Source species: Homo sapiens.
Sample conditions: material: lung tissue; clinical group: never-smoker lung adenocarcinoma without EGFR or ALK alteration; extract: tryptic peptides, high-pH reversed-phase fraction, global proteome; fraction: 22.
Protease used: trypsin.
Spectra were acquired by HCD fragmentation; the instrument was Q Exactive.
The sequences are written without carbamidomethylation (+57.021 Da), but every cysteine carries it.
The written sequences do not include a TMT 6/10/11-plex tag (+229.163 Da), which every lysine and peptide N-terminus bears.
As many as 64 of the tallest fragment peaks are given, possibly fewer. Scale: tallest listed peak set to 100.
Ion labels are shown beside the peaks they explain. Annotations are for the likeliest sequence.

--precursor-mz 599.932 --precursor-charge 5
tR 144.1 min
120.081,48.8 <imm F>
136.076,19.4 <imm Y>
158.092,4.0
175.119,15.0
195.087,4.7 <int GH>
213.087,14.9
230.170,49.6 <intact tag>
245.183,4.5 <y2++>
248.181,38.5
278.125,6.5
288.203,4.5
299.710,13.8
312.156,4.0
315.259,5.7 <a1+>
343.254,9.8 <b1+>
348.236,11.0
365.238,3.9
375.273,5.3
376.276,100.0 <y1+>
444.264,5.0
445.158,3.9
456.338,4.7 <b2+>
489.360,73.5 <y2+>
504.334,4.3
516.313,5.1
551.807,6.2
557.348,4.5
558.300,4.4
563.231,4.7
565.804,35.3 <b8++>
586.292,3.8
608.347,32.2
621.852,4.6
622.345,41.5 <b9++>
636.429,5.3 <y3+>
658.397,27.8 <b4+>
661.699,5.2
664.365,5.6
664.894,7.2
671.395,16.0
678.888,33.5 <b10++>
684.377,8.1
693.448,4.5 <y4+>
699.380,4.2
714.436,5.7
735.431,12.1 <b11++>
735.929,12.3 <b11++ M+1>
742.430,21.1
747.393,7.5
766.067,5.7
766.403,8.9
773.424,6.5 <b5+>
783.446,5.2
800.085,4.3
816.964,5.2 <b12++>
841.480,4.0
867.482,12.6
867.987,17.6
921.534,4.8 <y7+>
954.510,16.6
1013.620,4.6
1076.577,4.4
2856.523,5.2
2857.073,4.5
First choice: LLSDDRSNILIYM(+15.99)TGHGGNGFLK (highly likely)
Modified residues: oxidation on M13; Chemical formula: C127[13C]8H217N33[15N]2O39S; Theoretical neutral mass: 2994.6003 Da; Share of listed intensity explained: 58%; Protein match: GPI-anchor transamidase (PIGK, Q92643); Protein positions: 149-171; Taxon: Homo sapiens; Observed mass: 2994.624 Da